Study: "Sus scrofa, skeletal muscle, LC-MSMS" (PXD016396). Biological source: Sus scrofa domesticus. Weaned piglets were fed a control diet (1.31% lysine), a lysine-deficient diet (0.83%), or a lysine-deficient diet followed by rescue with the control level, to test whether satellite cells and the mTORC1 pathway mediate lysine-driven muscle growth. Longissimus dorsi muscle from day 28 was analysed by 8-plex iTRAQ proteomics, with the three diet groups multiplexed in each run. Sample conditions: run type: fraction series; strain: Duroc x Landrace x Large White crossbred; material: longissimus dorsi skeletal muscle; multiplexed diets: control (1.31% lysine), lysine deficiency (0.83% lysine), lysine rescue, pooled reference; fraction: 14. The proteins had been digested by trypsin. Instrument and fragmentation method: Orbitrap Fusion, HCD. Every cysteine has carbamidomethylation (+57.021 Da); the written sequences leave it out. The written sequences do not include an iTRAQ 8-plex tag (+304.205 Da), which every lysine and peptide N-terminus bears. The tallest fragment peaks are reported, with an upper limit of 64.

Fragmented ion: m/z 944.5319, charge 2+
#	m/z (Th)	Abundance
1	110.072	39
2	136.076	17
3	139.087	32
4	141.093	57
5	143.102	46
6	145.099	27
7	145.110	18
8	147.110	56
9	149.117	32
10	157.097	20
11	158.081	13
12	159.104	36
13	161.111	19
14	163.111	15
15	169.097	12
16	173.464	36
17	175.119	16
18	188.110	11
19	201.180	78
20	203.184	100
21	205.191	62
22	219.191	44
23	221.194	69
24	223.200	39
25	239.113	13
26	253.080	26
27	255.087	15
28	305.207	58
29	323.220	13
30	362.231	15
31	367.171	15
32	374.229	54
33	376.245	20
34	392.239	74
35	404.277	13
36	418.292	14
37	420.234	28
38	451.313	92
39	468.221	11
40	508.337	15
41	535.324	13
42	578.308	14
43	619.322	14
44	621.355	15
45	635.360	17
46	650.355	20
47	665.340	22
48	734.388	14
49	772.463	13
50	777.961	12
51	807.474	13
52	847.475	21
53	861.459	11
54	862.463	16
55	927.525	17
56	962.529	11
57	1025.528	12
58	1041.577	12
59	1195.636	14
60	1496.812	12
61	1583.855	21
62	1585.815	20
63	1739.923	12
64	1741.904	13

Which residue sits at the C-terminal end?
K, lysine.

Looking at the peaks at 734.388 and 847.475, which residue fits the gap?
The gap comes to 113.087. The residue that fits is leucine or isoleucine (L/I), residue mass 113.084.

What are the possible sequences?
SPSTGLYANLEK [high]

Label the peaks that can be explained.
  136.076 imm. Y
  305.207 intact tag
  392.239 b(1)
  451.313 y(1)
  734.388 b(5)
  807.474 y(4)
  847.475 b(6)
  1041.577 y(6)
  1496.812 y(11)